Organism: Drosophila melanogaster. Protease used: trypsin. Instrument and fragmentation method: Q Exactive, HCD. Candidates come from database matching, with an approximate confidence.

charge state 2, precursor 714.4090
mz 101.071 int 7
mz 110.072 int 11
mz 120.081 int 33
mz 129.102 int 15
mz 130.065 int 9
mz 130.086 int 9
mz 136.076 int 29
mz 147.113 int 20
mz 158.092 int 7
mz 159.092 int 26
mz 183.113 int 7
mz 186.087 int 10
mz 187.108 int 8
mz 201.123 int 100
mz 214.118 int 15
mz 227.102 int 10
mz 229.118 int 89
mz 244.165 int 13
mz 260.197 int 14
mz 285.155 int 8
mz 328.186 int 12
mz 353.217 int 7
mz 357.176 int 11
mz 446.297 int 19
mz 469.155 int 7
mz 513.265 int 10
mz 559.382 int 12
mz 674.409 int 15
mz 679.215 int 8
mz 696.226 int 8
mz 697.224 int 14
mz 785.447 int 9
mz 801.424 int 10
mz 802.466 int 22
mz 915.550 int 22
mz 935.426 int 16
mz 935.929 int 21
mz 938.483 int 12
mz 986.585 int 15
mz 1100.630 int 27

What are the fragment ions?
147.11  y1 +K
260.20  y2 +L
446.30  y4 +SV
559.38  y5 +L
674.41  y6 +D
802.47  y7 +Q
915.55  y8 +L
986.59  y9 +A
1100.63  y10 +N
229.12  b2 +DL
328.19  b3 +V
513.27  b5 +NA
129.10  y1-H2O
130.09  y1-NH3
785.45  y7-NH3
201.12  a2
158.09  internal NA-CO
186.09  internal NA
187.11  internal SV
214.12  internal VN
285.16  internal VNA
357.18  internal LQD
101.07  imm(Q)

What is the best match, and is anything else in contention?
DLVNALQDLSVLK
How sure: 0.99

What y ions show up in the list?
y1, y2, y4, y5, y6, y7, y8, y9 and y10.

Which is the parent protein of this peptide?
Rough deal protein (rod, O96695), residues 646 to 658.

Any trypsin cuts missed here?
No site was missed.